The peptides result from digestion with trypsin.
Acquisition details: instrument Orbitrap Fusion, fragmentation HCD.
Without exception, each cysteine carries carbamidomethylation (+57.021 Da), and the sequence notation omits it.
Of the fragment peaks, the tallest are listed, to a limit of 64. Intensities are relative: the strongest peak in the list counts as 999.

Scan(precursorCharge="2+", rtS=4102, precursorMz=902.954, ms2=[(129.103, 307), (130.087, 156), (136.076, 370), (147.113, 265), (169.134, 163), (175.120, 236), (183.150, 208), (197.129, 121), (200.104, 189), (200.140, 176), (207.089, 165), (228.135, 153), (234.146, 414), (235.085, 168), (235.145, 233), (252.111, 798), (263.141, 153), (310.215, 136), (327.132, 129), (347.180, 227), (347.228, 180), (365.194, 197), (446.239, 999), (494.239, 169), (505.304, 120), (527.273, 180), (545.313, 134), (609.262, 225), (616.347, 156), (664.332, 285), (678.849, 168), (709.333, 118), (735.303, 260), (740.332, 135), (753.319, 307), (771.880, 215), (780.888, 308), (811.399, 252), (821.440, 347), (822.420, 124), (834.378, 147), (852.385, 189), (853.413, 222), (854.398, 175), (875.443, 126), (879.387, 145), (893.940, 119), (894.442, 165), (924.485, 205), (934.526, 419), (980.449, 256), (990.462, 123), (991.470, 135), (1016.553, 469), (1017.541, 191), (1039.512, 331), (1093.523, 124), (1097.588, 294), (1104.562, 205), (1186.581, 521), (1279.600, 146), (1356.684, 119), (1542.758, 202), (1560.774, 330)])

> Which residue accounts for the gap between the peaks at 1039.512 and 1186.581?
A difference of 147.069 is observed; it matches phenylalanine (F), residue mass 147.068.

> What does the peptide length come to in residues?
16 amino acid residues.

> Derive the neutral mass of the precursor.
1803.893 Da. Working: subtract the proton mass 1.00728 from the m/z, then multiply by 2.

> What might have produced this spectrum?
VYADGIFDLFHSGHAR
Match confidence: high, 90%

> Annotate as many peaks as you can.
175.120 -> y1, 527.273 -> y5, 664.332 -> y6, 811.399 -> y7, 924.485 -> y8, 1039.512 -> y9, 1186.581 -> y10, 1356.684 -> y12, 678.849 -> y12(2+), 1542.758 -> y14, 771.880 -> y14(2+), 853.413 -> y15(2+), 263.141 -> b2, 235.145 -> a2, 893.940 -> p-H2O(2+), 894.442 -> p-NH3(2+), 136.076 -> immonium Y

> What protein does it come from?
Choline-phosphate cytidylyltransferase A (PCYT1A, P49585), residues 79 to 94; it is shared, with other genes numbering 1.